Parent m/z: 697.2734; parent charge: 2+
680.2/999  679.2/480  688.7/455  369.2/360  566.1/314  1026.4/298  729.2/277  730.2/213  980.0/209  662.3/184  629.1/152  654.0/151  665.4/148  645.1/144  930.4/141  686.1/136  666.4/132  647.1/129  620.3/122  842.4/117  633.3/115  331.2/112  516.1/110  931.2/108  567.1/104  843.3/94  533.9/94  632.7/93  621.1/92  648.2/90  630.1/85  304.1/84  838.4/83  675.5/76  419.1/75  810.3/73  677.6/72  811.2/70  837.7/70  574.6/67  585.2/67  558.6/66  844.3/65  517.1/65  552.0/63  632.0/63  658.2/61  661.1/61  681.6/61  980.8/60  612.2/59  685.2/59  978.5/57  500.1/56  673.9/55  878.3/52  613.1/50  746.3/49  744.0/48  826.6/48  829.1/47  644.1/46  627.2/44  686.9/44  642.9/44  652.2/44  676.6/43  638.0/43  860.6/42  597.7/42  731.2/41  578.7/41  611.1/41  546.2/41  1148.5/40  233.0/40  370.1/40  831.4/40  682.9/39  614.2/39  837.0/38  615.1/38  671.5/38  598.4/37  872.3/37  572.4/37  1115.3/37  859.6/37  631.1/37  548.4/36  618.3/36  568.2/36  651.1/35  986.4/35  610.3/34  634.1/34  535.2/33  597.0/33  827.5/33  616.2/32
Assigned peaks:
  566.1 y4
  729.2 y5
  647.1 b6-18
  842.4 y6
  567.1 y4 isotope
  632.7 y10^2+
  304.1 y2
  419.1 y3
  810.3 b7-18
  552.0 b5
  1115.3 y9
  986.4 y8
Proposed peptide: EC[+45.9877]EGSLYFDER
Certainty: near certain, 99%
Error: -0.3 ppm
Intensity explained: 15%
Cleavages seen: 8 of 10
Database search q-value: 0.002
Protein's organism: Caenorhabditis elegans
Order not shown by the fragments: G4-S5, E10-R11

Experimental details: Organisms in this study: Caenorhabditis elegans and Homo sapiens. Sample conditions: material: whole worms; genotype: HA::PAQR-2 (endogenous tag); extract: anti-HA immunoprecipitate; method: Orbitrap Fusion, CID ion trap. Proteolytic enzyme: trypsin. Fragmentation | CID. MS2 resolution: low (0.5 m/z tolerance).